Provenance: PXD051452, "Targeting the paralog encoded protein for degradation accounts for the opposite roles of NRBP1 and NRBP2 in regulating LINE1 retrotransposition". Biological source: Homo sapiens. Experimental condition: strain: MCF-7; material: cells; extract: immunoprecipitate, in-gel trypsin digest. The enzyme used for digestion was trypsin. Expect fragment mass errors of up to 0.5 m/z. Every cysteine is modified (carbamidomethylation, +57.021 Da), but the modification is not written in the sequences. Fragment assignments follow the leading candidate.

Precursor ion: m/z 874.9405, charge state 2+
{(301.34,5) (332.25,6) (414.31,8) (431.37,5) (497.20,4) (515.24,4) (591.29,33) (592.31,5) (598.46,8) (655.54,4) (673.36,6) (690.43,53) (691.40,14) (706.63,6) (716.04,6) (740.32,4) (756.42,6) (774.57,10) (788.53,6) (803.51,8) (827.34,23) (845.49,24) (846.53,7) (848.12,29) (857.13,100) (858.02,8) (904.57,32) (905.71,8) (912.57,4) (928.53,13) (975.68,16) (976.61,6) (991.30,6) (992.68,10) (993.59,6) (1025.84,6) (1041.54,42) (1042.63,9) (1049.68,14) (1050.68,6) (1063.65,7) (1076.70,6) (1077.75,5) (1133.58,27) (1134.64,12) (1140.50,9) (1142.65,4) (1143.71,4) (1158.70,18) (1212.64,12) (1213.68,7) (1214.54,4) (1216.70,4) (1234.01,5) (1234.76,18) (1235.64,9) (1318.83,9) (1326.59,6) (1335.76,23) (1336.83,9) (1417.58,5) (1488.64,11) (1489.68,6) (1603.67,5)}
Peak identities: b2 at 301.34; y3 at 332.25; b3 or y4-NH3 at 414.31; y4 at 431.37; b4-H2O at 497.20; b4 at 515.24; y5 at 591.29; y5 13C at 592.31; b5-H2O at 598.46; y6 at 690.43; y6 13C at 691.40; y14-H2O²⁺ at 716.04; b7-H2O at 756.42; b7 at 774.57; y7 at 803.51; b8 at 845.49; b8 13C at 846.53; y8 at 904.57; y8 13C at 905.71; b9-H2O at 928.53; y9 at 975.68; y9 13C at 976.61; b10-H2O at 1041.54; b10-H2O 13C at 1042.63; y10 at 1076.70; y10 13C at 1077.75; y11 at 1133.58; y11 13C at 1134.64; b11 at 1158.70; y12-H2O at 1216.70; y12 at 1234.76; y12 13C at 1235.64; b12 or y13-NH3 at 1318.83; y13 at 1335.76; y13 13C at 1336.83
Potential peptides:
1. (ac)-EELTTGTATIVCVANK | highly likely
Modified residues: acetylation on the N-terminus
Elemental formula: C73H125N19O28S
Explained intensity: 59%
Bonds covered: 12 of 15
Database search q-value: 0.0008
Order not fixed by the main ion series: E1-E2, A14-K16